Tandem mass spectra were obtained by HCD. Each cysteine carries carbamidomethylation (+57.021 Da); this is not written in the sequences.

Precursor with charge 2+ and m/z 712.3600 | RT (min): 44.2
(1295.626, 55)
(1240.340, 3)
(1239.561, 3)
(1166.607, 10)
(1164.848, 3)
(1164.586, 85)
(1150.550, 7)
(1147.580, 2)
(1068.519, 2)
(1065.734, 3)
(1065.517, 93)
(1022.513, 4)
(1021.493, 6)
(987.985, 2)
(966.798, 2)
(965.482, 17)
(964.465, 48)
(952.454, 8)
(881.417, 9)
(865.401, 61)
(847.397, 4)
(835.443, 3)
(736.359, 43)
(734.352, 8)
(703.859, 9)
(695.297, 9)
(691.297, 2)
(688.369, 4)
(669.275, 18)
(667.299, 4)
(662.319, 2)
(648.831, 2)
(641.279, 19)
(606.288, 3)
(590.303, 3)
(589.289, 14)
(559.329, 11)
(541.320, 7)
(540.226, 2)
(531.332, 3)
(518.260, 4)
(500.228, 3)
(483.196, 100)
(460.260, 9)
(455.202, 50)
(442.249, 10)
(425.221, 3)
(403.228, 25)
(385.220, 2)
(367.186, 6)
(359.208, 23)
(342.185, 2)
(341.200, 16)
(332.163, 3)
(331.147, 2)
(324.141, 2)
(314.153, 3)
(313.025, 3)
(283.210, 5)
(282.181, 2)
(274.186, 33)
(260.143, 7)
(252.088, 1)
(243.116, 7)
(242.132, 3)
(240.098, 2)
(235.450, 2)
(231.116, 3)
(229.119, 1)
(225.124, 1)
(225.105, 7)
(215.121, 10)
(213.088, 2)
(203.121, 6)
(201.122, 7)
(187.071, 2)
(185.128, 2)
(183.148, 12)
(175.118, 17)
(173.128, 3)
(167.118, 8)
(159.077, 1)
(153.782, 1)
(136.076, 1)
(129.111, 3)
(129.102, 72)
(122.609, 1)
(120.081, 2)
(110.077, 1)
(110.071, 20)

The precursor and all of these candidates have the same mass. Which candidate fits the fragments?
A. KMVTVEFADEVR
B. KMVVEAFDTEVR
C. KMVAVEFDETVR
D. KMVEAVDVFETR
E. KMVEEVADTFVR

Option A, KMVTVEFADEVR. Tally of matched b and y ions: 19 for A, 10 for B, 8 for C, 6 for D and 8 for E.

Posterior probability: 0.90
Annotation: y(9) at 1065.517, y(10) at 1164.586, y(7) at 865.401, y(11) at 1295.626, y(8) at 964.465, y(6) at 736.359, y(2) at 274.186, y(3) at 403.228, b(3) at 359.208, y(1) at 175.118, b(3)-H2O at 341.200, y(5) at 589.289, b(5) at 559.329, b(4)-H2O at 442.249, b(4) at 460.260, precursor-NH3++ at 703.859, b(5)-H2O at 541.320, b(2)-NH3 at 243.116, b(10) at 1150.550, b(2) at 260.143, internal-VT at 201.122, internal-MV-CO at 203.121, b(9) at 1021.493, y(4) at 518.260, b(6) at 688.369, y(7)-H2O at 847.397, a(5) at 531.332, internal-VT-CO at 173.128, internal-MVT at 332.163, internal-MV at 231.116, b(7) at 835.443, internal-MVT-H2O at 314.153, b(2)-H2O at 242.132, y(10)-NH3 at 1147.580, immonium F at 120.081, b(3)-NH3 at 342.185, y(3)-H2O at 385.220, internal-AD at 187.071, internal-VE at 229.119, internal-AD-CO at 159.077
Likely also present: VSTGEAFGAGTWDK (2+, m/z 713.33): y(5) at 606.288, y(8) at 881.417, y(9) at 952.454, y(12) at 1239.561